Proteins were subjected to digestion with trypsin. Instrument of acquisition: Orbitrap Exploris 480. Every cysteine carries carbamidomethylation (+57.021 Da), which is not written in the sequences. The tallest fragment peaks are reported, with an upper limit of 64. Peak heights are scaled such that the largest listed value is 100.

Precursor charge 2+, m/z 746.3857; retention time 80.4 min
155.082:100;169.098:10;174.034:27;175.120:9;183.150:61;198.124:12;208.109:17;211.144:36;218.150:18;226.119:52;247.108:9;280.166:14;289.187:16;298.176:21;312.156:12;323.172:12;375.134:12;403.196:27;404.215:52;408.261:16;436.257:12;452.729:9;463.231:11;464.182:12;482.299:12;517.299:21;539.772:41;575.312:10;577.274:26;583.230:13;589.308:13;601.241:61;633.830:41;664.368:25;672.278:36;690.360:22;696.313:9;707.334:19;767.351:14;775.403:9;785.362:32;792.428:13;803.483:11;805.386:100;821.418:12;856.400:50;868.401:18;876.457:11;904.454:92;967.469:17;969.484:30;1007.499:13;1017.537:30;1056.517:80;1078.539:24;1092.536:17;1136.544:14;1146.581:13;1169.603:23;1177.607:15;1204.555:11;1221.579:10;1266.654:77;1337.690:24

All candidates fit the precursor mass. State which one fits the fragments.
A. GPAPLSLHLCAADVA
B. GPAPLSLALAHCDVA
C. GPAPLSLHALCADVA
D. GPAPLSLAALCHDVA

B

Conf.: very high, 99%
Fragment assignments:
mz,ion
464.182,y4
601.241,y5
672.278,y6
785.362,y7
856.400,y8
969.484,y9
1056.517,y10
1169.603,y11
1266.654,y12
633.830,y12^2
1337.690,y13
155.082,b2
226.119,b3
323.172,b4
436.257,b5
583.230,y5-18
767.351,y7-18
208.109,b3-18
198.124,a3
408.261,a5
169.098,internal PA
183.150,internal PL-28
211.144,internal PL
280.166,internal PLS-18
298.176,internal PLS
375.134,internal CDV
482.299,internal PLSLA